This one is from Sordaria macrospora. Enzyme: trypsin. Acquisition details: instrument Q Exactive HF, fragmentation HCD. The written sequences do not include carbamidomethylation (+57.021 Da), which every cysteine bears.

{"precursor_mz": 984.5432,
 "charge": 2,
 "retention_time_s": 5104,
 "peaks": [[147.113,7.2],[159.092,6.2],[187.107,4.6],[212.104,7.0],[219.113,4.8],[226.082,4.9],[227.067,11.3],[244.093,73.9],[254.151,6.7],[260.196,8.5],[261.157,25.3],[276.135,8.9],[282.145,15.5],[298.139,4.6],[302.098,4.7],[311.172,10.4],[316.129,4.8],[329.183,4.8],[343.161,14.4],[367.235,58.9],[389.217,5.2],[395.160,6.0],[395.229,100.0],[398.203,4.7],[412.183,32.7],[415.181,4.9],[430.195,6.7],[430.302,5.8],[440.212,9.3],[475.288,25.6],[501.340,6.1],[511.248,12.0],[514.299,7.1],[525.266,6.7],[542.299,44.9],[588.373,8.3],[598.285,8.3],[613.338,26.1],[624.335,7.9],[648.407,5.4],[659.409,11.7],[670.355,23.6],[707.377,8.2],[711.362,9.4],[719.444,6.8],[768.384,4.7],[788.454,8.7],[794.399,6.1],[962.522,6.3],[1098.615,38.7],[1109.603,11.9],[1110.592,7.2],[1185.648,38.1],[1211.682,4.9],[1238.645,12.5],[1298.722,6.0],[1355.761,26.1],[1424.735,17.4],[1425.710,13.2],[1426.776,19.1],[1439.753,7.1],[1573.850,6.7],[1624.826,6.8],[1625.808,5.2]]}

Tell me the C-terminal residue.
That is lysine (K).

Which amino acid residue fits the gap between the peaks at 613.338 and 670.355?
The gap amounts to 57.017; the matching residue is glycine (G) at residue mass 57.021.

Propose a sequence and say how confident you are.
- (pyro)-QAVIFAGLSPNVEAITINK | 0.99

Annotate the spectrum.
147.113 → y1
212.104 → int(PN)
219.113 → int(FA)
254.151 → a3
261.157 → y2
276.135 → int(FAG)
282.145 → b3
311.172 → int(PNV)
329.183 → int(TIN)
343.161 → int(NVE)
367.235 → a4
389.217 → int(IFAG)
395.229 → b4
398.203 → int(SPNV)
440.212 → int(PNVE)
475.288 → y4
511.248 → int(PNVEA)
525.266 → b5-NH3
542.299 → b5
588.373 → y5
613.338 → b6
624.335 → int(PNVEAI)
659.409 → y6
670.355 → b7
788.454 → y7
1098.615 → y10
1185.648 → y11
1298.722 → y12
1355.761 → y13
1573.850 → y15

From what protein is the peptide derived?
acetyl-CoA C-acetyltransferase (SMACR_04779, A0A8S9A127), residues 102 to 120.

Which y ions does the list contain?
y1, y2, y4, y5, y6, y7, y10, y11, y12, y13 and y15.

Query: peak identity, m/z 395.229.
Peak at m/z 395.229, assigned b4: the first 4 residues (QAVI), charge 1+.